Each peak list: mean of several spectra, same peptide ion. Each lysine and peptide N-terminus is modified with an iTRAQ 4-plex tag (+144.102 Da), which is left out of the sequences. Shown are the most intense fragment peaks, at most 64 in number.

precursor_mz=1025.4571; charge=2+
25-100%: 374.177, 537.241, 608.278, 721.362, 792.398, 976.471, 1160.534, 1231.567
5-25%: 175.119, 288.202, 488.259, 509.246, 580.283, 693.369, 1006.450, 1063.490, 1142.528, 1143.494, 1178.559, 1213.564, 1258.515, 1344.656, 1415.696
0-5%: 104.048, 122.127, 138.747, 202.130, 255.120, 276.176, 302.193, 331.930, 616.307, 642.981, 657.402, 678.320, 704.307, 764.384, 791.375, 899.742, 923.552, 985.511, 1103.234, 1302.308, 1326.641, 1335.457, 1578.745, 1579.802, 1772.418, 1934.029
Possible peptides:
1) GGDYALAPGSQSSEMS(+79.97)LR: fair
2) GGDYALAPGSQSS(+79.97)EMSLR: speculative
3) GGDYALAPGSQS(+79.97)SEMSLR: speculative
Positional isomers that this scan does not fully resolve.
Matched peaks (first sequence):
175.12: y1
202.13: b1
288.20: y2
374.18: b3
488.26: y4-H3PO4
509.25: a4
537.24: b4
580.28: a5
608.28: b5
693.37: a6
721.36: b6
791.38: y7-H3PO4
792.40: b7
976.47: prec-H3PO4(2+)
1063.49: y10-H3PO4
1160.53: y11-H3PO4
1231.57: b12-NH3
1258.52: y11
1344.66: y13-H3PO4
1415.70: y14-H3PO4

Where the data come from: Source species: Mus musculus. Precursors were fragmented using HCD.